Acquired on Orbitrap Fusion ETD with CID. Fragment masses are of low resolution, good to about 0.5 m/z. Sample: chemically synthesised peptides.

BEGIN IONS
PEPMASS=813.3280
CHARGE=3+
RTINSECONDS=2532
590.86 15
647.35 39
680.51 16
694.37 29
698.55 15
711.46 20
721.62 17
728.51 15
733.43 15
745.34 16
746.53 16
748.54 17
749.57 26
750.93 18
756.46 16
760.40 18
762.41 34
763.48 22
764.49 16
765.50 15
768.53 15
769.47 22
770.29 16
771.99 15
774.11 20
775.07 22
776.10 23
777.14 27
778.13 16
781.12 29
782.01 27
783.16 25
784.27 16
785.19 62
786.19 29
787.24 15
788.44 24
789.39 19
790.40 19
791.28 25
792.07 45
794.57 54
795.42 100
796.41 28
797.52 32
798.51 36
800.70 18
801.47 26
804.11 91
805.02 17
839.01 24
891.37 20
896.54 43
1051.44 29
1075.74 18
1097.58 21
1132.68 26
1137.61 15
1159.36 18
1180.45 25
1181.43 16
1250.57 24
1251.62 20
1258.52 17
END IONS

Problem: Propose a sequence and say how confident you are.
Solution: TC(cam)NHDEDTWVEC(cam)EDPFDLR
Probability: 99%

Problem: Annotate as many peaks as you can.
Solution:
mz,ion
647.35,y5
762.41,y6
891.37,y7
1051.44,y8
1180.45,y9
590.86,y9++
733.43,y11++
1159.36,b9
1258.52,b10
694.37,b11++
839.01,b13++
896.54,b14++
1132.68,b18++
763.48,y6 isotope
1181.43,y9 isotope